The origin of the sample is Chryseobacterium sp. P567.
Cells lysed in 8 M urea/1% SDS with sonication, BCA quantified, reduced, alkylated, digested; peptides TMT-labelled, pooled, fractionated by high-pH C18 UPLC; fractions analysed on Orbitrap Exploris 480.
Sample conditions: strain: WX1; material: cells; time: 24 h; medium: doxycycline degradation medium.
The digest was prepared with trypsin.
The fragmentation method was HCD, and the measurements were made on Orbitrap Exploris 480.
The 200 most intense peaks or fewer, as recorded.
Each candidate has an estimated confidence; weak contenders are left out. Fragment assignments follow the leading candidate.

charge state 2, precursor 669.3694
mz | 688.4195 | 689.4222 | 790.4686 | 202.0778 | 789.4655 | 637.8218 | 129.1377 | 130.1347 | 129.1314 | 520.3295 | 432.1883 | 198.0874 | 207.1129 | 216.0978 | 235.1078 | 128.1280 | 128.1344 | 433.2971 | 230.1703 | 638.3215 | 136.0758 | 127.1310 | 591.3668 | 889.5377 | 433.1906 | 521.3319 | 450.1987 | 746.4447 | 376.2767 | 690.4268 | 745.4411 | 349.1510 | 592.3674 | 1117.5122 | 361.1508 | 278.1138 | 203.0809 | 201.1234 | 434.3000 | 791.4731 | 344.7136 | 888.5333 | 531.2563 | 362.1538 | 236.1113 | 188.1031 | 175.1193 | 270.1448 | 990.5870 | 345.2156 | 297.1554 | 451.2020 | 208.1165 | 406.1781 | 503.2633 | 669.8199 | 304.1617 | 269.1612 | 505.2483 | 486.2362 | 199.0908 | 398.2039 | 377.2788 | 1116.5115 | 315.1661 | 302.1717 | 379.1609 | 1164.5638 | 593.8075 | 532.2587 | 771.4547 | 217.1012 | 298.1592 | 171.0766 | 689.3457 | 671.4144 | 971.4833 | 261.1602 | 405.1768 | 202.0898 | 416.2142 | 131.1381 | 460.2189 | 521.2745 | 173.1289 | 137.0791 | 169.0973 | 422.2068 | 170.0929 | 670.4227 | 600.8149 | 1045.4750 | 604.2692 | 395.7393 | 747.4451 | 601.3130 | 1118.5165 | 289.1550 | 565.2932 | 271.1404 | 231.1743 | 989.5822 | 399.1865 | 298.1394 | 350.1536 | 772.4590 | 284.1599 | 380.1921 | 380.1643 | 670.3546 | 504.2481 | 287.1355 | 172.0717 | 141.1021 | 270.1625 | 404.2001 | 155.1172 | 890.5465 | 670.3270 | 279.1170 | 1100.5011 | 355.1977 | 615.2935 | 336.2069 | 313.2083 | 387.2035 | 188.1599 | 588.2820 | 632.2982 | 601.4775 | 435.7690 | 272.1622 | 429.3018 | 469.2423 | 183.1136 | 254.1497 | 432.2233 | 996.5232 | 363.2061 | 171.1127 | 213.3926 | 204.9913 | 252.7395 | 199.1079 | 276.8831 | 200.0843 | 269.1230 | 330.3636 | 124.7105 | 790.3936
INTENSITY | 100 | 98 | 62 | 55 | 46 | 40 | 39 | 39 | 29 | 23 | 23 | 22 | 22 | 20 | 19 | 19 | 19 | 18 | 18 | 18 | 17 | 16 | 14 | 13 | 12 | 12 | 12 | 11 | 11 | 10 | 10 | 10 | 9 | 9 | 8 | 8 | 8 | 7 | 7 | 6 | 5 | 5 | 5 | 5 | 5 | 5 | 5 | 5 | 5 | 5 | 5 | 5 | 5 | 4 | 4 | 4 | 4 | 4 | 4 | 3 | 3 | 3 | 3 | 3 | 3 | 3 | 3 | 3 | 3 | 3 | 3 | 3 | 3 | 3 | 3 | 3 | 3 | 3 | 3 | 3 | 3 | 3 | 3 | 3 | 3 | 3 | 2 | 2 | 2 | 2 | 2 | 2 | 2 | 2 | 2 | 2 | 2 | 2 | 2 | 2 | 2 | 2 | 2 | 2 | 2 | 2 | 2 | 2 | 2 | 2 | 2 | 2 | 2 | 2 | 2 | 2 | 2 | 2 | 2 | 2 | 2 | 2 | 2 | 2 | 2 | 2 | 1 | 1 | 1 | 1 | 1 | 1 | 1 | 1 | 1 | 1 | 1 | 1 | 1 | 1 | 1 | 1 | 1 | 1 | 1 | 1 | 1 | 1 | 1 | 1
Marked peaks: 376.2767 is y1, 433.2971 is y2, 520.3295 is y3, 591.3668 is y4, 688.4195 is y5, 344.7136 is y5 2+, 789.4655 is y6, 888.5333 is y7, 989.5822 is y8, 235.1078 is b2, 349.1510 is b3, 450.1987 is b4, 771.4547 is y6-H2O, 435.7690 is y7-H2O 2+, 432.1883 is b4-H2O, 531.2563 is b5-H2O, 632.2982 is b6-H2O, 207.1129 is a2, 422.2068 is a4, 141.1021 is internal-PA-CO, 169.0973 is internal-PA, 171.1127 is internal-TP-CO, 173.1289 is internal-TV-CO, 183.1136 is internal-TV-H2O, 188.1031 is internal-NT-CO, 198.0874 is internal-NT-H2O, 199.1079 is internal-TP, 201.1234 is internal-TV, 216.0978 is internal-NT, 270.1448 is internal-TPA, 278.1138 is internal-YN, 284.1599 is internal-TVT-H2O, 297.1554 is internal-NTV-H2O, 302.1717 is internal-TVT, 315.1661 is internal-NTV, 361.1508 is internal-YNT-H2O, 379.1609 is internal-YNT, 416.2142 is internal-NTVT, 136.0758 is imm Y, 230.1703 is intact tag, 127.1310 is reporter, 128.1280 is reporter, 128.1344 is reporter, 129.1314 is reporter, 129.1377 is reporter, 130.1347 is reporter, 131.1381 is reporter, 137.0791 is imm Y 13C, 199.0908 is internal-NT-H2O 13C, 208.1165 is a2 13C, 217.1012 is internal-NT 13C, 231.1743 is intact tag 13C, 236.1113 is b2 13C, 279.1170 is internal-YN 13C, 345.2156 is y5 2+ 13C, 350.1536 is b3 13C, 377.2788 is y1 13C, 380.1643 is internal-YNT 13C, 433.1906 is b4-H2O 13C, 434.3000 is y2 13C, 451.2020 is b4 13C, 521.3319 is y3 13C, 532.2587 is b5-H2O 13C, 592.3674 is y4 13C, 772.4590 is y6-H2O 13C
Interpretation: AYNTVTPASGK(+229.16)
Reliability: confident, 99%
Theoretical neutral mass: 1336.7190 Da
Mass error: +3.9 ppm
Explained intensity: 59%
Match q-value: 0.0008
Measured neutral mass: 1336.724 Da
Residues whose order the peaks leave open: A1-Y2